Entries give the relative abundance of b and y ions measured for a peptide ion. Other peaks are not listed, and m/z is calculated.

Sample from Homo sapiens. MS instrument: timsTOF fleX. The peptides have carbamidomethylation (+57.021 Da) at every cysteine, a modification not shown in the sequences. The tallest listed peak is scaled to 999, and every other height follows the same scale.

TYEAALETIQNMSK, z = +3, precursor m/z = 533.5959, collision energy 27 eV
536.2351[999] [b5]
1120.5521[835] [b10]
720.3709[811] [y6]
950.4612[787] [y8]
778.3618[776] [b7]
394.1609[729] [b3]
821.4186[576] [y7]
607.2868[376] [y5]

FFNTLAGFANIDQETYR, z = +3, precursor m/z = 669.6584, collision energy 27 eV
856.9156[999] [y15^2]
510.2347[940] [b4]
696.3311[940] [y5]
969.4829[793] [b9]
1311.6368[690] [b12]
1038.4851[500] [y8]
811.3581[411] [y6]
1083.5258[338] [b10]
924.4421[176] [y7]

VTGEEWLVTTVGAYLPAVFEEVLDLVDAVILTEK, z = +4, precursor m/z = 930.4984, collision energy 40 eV
888.5037[999] [y8]
377.2031[974] [y3]
664.8872[886] [y12^2]
1050.5774[754] [y19^2]
603.3712[716] [y5]
987.5721[679] [y9]
490.2871[559] [y4]
1107.1194[528] [y20^2]
1100.6561[509] [y10]
276.1554[471] [y2]
702.3093[465] [b6]
914.4618[427] [b8]
1215.6256[427] [b11]
702.4396[415] [y6]
773.4767[415] [y7]
1116.5571[415] [b10]
1188.6511[408] [y21^2]
815.3934[383] [b7]
1015.5095[327] [b9]
1252.6803[314] [y23^2]
1215.6831[295] [y11]
1506.7474[189] [b14]
1328.7672[132] [y12]
1343.6842[63] [b13]